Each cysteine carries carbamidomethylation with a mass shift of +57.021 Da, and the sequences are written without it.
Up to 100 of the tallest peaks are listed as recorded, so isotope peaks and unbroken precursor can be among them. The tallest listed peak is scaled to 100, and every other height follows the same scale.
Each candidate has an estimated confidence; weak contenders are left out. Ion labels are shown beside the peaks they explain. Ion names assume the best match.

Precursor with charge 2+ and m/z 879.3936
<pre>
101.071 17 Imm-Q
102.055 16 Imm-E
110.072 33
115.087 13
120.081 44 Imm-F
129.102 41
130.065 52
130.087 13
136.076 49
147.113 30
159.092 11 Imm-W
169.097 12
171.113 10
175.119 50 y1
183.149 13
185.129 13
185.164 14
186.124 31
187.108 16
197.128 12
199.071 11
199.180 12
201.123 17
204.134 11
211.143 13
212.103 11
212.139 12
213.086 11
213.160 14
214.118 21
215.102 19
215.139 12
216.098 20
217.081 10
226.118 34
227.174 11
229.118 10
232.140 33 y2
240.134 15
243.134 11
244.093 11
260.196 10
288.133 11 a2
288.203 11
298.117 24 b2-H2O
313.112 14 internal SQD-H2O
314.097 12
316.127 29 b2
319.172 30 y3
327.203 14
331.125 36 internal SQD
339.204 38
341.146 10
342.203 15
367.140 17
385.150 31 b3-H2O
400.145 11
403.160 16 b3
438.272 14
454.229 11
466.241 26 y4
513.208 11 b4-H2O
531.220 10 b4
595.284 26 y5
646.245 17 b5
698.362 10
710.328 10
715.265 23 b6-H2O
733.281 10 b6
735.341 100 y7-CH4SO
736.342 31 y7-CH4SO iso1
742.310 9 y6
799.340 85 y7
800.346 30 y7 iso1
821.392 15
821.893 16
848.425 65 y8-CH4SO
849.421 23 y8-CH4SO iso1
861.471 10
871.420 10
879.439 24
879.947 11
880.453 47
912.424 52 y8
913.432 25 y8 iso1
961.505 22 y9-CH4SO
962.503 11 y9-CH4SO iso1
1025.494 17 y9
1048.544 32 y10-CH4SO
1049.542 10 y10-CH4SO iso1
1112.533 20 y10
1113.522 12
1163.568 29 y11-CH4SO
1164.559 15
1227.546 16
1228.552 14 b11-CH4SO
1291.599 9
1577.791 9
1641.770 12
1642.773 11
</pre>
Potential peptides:
* [+27.9949]-WTSQDSLLGM[+15.9949]EFSGR [high, 90%]
Modifications: formylation on the N-terminus and oxidation on M10
Elemental formula: C75H112N20O27S
Explained intensity: 51%
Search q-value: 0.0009
Source protein: Fatty acid synthase (FASN, P49327)
Protein positions: 1592-1606
Taxon: Homo sapiens
Measured neutral mass: 1756.773 Da
Residues whose order the peaks leave open: W1-T2

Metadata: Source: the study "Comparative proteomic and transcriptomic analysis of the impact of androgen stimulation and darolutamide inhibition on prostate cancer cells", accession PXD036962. Sample source (organism): Homo sapiens. Sample conditions: strain: VCaP; material: prostate cancer cell line. Enzyme: trypsin. Fragment spectra were generated by HCD and measured on Q Exactive Plus.